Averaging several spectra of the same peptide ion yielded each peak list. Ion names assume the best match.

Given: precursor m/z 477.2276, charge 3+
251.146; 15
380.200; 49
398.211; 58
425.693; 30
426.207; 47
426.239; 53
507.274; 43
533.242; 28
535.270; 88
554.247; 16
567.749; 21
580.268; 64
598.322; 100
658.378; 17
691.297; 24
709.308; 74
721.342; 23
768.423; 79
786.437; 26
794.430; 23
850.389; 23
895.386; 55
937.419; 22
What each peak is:
ion	m/z
y5	580.27
y6 +E	709.31
y7 +W	895.39
b2 +HL	251.15
b3 +F	398.21
b4 +H	535.27
b5 +W	721.34
b6 +E	850.39
b6++	425.69
b7 +S	937.42
b8++ +Q	533.24
y6-H2O	691.30
b3-H2O	380.20
b9-H2O++	567.75
a4	507.27
Ranking:
- HLFHWESQSMK (99%)
Formula: C65H92N18O17S
Calculated mass: 1428.6609 Da
Matched intensity: 63%
Order taken from the database: H1-L2, S9-K11

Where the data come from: The sample was sourced from Zea mays. Fragmentation used: CID.